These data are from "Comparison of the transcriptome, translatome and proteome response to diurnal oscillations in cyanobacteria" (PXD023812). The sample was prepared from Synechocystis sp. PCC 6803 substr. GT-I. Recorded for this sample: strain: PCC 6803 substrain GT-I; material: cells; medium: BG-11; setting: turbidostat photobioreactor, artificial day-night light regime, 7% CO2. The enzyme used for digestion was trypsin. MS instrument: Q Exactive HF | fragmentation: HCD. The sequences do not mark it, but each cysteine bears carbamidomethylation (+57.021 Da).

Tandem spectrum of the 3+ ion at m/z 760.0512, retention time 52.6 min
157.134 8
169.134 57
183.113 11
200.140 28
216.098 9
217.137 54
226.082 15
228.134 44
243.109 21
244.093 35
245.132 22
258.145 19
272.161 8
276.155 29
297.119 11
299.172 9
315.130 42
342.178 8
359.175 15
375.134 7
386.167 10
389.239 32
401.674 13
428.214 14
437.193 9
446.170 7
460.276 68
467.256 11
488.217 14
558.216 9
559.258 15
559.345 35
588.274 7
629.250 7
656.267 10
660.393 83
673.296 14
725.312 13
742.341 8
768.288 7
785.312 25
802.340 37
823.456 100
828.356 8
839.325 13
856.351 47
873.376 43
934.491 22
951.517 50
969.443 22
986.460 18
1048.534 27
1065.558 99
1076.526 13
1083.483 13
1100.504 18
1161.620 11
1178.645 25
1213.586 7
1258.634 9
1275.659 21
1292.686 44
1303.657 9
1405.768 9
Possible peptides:
* LMNEANEAINLNQYTVALEK	0.99
Modified residues: none | Elemental formula: C98H160N26O34S | Precursor error: +0.3 ppm | Species: Synechocystis sp. | Stretches of unproven order: L1-M2, E19-K20
Fragment matches: 823.456: y7 | 1065.558: y9 | 660.393: y6 | 460.276: y4 | 217.137: a2 | 951.517: y8 | 856.351: b8-NH3 | 228.134: internal-IN | 1292.686: y11 | 873.376: b8 | 315.130: internal-NEA | 802.340: b7 | 244.093: internal-NE | 559.345: y5 | 389.239: y3 | 276.155: y2 | 200.140: internal-IN-CO | 1048.534: y9-NH3 | 785.312: b7-NH3 | 1178.645: y10 | 934.491: y8-NH3 | 969.443: b9-NH3 | 245.132: b2 | 243.109: internal-NQ | 1275.659: y11-NH3 | 258.145: y2-H2O | 986.460: b9 | 1100.504: b10 | 359.175: b3 | 559.258: b5 | 226.082: internal-NE-H2O | 673.296: b6 | 488.217: b4 | 428.214: internal-NEAI | 1083.483: b10-NH3 | 467.256: y8-H2O^2 | 1161.620: y10-NH3 | 297.119: internal-NEA-H2O | 656.267: b6-NH3 | 386.167: internal-ANEA | 299.172: internal-AIN | 1405.768: y12 | 216.098: internal-NE-CO | 272.161: internal-TVA | 342.178: internal-NLN | 1213.586: b11 | 446.170: internal-MNEA | 375.134: internal-MNE